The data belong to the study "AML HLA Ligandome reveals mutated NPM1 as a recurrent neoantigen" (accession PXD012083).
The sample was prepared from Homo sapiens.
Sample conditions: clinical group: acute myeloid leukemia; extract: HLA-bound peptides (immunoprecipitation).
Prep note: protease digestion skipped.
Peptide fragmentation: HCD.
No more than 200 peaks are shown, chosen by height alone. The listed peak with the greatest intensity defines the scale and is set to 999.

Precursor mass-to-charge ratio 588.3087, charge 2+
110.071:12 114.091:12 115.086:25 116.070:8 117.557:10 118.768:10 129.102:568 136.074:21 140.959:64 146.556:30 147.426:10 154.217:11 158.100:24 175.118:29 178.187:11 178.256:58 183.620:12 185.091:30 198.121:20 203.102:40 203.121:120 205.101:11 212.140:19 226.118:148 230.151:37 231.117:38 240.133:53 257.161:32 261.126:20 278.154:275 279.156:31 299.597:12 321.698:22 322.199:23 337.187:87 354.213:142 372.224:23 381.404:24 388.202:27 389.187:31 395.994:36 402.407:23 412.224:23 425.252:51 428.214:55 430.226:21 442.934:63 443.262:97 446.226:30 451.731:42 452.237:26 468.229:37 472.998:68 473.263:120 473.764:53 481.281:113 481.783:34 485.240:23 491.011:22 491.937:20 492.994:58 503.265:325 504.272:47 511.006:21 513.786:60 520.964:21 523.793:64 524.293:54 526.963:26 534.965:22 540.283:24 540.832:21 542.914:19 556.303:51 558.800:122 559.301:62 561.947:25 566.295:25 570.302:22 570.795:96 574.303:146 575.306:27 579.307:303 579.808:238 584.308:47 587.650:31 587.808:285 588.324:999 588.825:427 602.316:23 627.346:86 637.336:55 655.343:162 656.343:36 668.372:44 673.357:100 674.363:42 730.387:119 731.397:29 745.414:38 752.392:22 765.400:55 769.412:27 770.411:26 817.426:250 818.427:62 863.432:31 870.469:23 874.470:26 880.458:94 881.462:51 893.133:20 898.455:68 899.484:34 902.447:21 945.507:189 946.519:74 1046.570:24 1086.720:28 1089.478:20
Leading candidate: ETKSGVAPQKM, 99%
Modified residues: none; Theoretical neutral mass: 1174.6016 Da; Intensity explained: 44%; Cleavages seen: 9 of 10; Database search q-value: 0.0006; Species: Homo sapiens; Neutral mass: 1174.603 Da
Matched peaks: a2 203.102 | TK-H2O internal 212.140 | PQ internal 226.118 | TK internal 230.151 | QK internal 257.161 | y2-NH3 261.126 | y2 278.154 | y2 13C 279.156 | y6 2+ 337.187 | PQK internal 354.213 | KSGV internal 372.224 | y3-H2O 388.202 | y3-NH3 389.187 | APQK internal 425.252 | b4-H2O 428.214 | b4 446.226 | y9 2+ 473.263 | y9 2+ 13C 473.764 | b5-H2O 485.240 | y4 503.265 | y4 13C 504.272 | b10 2+ 513.786 | y10 2+ 523.793 | y10 2+ 13C 524.293 | y5 574.303 | y5 13C 575.306 | precursor-H2O 2+ 579.307 | precursor-H2O 2+ 13C 579.808 | b6-H2O 584.308 | b6 602.316 | b7-H2O 655.343 | b7-H2O 13C 656.343 | b7 673.357 | b7 13C 674.363 | y7 730.387 | y7 13C 731.397 | b8-H2O 752.392 | y8 817.426 | y8 13C 818.427 | a9 870.469 | b9-H2O 880.458 | b9-H2O 13C 881.462 | b9 898.455 | y9 945.507 | y10 1046.570